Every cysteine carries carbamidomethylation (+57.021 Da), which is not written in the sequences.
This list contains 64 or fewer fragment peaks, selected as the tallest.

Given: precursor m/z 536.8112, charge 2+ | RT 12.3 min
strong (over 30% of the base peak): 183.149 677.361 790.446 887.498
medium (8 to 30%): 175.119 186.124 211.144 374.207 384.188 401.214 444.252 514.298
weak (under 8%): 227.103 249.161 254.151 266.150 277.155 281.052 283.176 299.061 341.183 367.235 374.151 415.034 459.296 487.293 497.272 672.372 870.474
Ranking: {"GKPIYIPER": "99%"}
Chemical formula: C50H81N13O13 | Theoretical neutral mass: 1071.6077 Da | Precursor mass error: +0.2 ppm | Explained intensity: 97% | Backbone bonds with an ion: 6 of 8 | Order taken from the database: G1-K2, P7-E8
Assigned peaks: y1 = 175.12; y3 = 401.21; y4 = 514.30; y5 = 677.36; y6 = 790.45; y7 = 887.50; y7^2 = 444.25; b2 = 186.12; b3 = 283.18; y3-NH3 = 384.19; y4-NH3 = 497.27; y7-NH3 = 870.47; b3-NH3 = 266.15; internal-PI-CO = 183.15; internal-PI = 211.14; internal-PE = 227.10; internal-IY-CO = 249.16; internal-IY = 277.16; internal-PIY = 374.21; internal-PIYI = 487.29

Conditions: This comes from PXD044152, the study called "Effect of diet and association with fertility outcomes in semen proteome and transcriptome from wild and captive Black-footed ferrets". The sample was taken from Mustela nigripes. Experimental condition: material: semen (pooled by diet group); method: C18 nanoLC 60 min, Orbitrap Exploris 480, data-dependent acquisition. The peptides result from digestion with trypsin.